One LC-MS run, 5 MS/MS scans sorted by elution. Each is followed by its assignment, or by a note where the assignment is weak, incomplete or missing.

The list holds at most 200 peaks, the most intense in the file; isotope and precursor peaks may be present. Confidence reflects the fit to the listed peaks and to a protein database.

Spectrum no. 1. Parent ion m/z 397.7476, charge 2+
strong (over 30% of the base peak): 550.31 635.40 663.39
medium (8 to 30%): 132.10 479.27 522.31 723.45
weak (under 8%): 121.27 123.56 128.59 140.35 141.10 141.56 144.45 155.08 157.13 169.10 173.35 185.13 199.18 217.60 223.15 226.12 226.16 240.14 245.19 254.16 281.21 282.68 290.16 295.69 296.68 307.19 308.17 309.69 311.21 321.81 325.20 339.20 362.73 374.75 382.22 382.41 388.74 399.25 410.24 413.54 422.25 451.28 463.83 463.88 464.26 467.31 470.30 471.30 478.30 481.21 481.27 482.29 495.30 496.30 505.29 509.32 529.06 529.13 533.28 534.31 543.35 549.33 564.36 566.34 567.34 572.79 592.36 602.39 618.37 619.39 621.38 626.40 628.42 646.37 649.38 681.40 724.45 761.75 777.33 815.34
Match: APRPGALL
Certainty: very high
Modifications: none; Intensity explained: 95%; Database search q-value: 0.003; Order not shown by the fragments: none
Matched peaks:
- y1, 132.10
- y2, 245.19
- y5, 470.30
- y6, 626.40
- y7, 723.45
- b2, 169.10
- b3, 325.20
- b4, 422.25
- b5, 479.27
- b5²⁺, 240.14
- b6, 550.31
- b7, 663.39
- b3-H2O, 307.19
- b3-NH3, 308.17
- b6-NH3, 533.28
- b7-NH3, 646.37
- a2, 141.10
- a5, 451.28
- a6, 522.31
- a7, 635.40
- prec-H2O²⁺, 388.74
- int PG, 155.08
- int AL-CO, 157.13
- int AL, 185.13
- int PGA, 226.12
- int PR, 254.16
- int PGAL, 339.20
- int RPGA, 382.22
- int PRPGAL, 592.36
- y5 isotope, 471.30
- y7 isotope, 724.45

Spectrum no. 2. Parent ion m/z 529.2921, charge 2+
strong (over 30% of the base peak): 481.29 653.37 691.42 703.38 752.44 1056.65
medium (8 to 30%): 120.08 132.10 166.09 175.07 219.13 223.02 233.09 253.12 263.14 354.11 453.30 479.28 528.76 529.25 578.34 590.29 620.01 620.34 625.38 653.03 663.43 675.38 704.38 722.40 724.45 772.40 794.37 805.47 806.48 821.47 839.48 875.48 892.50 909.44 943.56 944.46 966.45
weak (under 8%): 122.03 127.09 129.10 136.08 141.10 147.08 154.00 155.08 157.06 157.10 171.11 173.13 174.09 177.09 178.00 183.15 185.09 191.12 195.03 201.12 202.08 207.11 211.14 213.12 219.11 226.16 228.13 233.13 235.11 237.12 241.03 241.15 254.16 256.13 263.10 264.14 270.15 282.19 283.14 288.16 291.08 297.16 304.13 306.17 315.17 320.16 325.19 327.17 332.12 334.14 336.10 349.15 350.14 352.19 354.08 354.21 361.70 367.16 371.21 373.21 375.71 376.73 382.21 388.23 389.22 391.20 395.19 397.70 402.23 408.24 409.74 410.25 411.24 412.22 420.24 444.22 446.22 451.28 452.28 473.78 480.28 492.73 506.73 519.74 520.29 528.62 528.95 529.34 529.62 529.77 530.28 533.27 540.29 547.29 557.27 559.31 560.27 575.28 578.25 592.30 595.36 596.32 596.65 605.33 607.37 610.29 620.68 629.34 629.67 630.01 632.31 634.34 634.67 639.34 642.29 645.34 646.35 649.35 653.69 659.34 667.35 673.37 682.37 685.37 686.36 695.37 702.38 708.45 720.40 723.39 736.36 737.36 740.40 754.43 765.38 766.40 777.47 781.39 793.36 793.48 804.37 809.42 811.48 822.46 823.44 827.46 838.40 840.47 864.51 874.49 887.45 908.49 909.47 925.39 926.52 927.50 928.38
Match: unassigned

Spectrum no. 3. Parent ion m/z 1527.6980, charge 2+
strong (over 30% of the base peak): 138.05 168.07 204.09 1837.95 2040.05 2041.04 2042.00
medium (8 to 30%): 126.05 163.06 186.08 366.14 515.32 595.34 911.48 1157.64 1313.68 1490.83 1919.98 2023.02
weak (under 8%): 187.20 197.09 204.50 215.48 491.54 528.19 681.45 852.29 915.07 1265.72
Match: unknown

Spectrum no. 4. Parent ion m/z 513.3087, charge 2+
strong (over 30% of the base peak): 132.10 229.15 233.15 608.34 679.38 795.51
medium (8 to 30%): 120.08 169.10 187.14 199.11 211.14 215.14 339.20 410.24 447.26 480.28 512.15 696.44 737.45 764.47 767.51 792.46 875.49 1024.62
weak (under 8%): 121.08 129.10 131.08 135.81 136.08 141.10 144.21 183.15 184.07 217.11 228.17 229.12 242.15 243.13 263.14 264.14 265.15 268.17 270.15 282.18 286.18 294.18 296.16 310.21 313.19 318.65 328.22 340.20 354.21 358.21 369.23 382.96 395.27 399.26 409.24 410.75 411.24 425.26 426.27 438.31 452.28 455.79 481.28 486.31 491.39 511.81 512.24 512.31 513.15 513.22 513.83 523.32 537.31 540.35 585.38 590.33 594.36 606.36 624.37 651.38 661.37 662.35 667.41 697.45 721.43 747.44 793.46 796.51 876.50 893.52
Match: AAPLVAAGAATI
Certainty: moderate
Matched peaks:
- y1, 132.10
- y2, 233.15
- b5, 452.28
- b6, 523.32
- b7, 594.36
- b8, 651.38
- y2-H2O, 215.14
- y3-H2O, 286.18

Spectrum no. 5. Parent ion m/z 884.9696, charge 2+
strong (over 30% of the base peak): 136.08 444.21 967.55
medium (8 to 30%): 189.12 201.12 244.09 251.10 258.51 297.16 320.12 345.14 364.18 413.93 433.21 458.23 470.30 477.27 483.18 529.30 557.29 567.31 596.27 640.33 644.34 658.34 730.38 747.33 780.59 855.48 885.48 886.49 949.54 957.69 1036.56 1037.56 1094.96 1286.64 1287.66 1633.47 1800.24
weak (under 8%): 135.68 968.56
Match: VTNEITPVLSYSYLAV
Certainty: high
Modifications: none; Intensity explained: 57%; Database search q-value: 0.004; Order not shown by the fragments: V1-T2, N3-E4, P7-L9, S10-L14, A15-V16
Matched peaks:
- y2, 189.12
- b2, 201.12
- b4, 444.21
- b5, 557.29
- b6, 658.34
- b9, 967.55
- b3-H2O, 297.16
- b6-H2O, 640.33
- b9-H2O, 949.54
- b10-H2O, 1036.56
- b12-NH3, 1287.66
- a5, 529.30
- int NE, 244.09
- int SY, 251.10
- int TNE, 345.14
- int LSY, 364.18
- int TNEI, 458.23
- Imm-Y, 136.08
- b9 isotope, 968.56
- b10-H2O isotope, 1037.56

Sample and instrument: Taxonomy: Homo sapiens. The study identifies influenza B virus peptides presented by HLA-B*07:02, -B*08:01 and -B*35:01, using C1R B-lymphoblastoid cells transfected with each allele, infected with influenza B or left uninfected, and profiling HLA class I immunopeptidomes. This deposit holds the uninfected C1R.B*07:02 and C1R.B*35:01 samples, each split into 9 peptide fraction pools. Conditions of this sample: strain: C1R.B*07:02; material: B-lymphoblastoid cells; genotype: transfected with HLA-B*07:02; treatment: uninfected; extract: HLA class I peptides immunopurified with W6/32 antibody; fraction: pool 6. These are peptides measured without any protease digest. Spectra from Q Exactive.